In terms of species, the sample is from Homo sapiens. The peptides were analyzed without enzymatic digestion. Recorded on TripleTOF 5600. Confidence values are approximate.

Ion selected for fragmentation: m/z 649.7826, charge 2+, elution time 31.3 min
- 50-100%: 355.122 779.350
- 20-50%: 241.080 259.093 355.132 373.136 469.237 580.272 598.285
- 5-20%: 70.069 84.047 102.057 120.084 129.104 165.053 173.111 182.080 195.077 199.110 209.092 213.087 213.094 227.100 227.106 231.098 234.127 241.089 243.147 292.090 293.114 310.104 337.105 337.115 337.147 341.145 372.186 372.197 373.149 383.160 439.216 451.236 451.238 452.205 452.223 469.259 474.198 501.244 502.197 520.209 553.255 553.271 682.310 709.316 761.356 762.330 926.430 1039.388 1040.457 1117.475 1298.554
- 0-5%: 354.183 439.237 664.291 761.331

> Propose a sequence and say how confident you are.
EENFPENKEY [99%]

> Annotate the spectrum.
y1 = 182.080 | int. PE-H2O = 209.092 | int. PE = 227.100 | a2 = 231.098 | b2-H2O = 241.080 | b2 = 259.093 | y2-H2O = 293.114 | int. PEN = 341.145 | b3-H2O = 355.122 | int. ENK = 372.186 | b3 = 373.136 | y3 = 439.216 | int. PENK = 469.237 | b4-H2O = 502.197 | b4 = 520.209 | y4 = 553.255 | int. PENKE = 598.285 | y5-H2O = 664.291 | y5 = 682.310 | y6-H2O = 761.356 | y6-NH3 = 762.330 | y6 = 779.350 | y7 = 926.430 | y8 = 1040.457 | b9 = 1117.475 | precursor = 1298.554